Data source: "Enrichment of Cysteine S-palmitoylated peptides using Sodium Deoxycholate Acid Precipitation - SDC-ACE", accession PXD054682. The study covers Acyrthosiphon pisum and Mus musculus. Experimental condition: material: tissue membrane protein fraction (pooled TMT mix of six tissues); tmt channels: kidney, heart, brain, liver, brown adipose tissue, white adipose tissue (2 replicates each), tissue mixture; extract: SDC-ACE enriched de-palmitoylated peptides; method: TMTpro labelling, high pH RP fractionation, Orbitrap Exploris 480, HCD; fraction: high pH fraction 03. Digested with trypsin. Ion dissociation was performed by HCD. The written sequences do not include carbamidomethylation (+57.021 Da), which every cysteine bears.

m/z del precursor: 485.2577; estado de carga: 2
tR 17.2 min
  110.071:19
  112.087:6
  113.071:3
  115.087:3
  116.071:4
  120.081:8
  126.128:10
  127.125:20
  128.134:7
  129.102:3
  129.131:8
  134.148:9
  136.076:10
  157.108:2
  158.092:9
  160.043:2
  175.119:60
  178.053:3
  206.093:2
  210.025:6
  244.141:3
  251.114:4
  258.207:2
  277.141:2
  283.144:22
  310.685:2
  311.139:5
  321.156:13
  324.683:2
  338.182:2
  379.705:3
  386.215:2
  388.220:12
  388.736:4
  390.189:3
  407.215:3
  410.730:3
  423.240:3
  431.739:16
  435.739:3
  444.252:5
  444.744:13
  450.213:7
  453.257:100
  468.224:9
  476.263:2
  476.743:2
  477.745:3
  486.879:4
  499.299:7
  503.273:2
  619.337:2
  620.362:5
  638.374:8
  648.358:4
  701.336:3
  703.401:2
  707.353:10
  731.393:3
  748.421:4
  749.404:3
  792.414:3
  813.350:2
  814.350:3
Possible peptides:
  [Acetyl]-AHRLQM[Oxidation]R, secure, 99%
Formula: C39H68N16O11S | Explained intensity: 47% | Bond coverage: 5 of 6 | Protein match: Haloacid dehalogenase-like hydrolase domain-containing protein 3 (Hdhd3, Q9CYW4) | Position in protein: 2-8
Marked peaks:
453.257  precursor-CH4SO++
175.119  y1+
110.071  H immonium
158.092  y1-NH3+
499.299  y4-CH4SO+
450.213  y3+
112.087  R-NH3 immonium
620.362  a5+
648.358  b5+
251.114  b2+
731.393  b6-CH4SO+
407.215  b3+
390.189  b3-NH3+
157.108  y1-H2O+
476.743  precursor-NH3++
324.683  b5++
386.215  y3-CH4SO+
503.273  b4-NH3+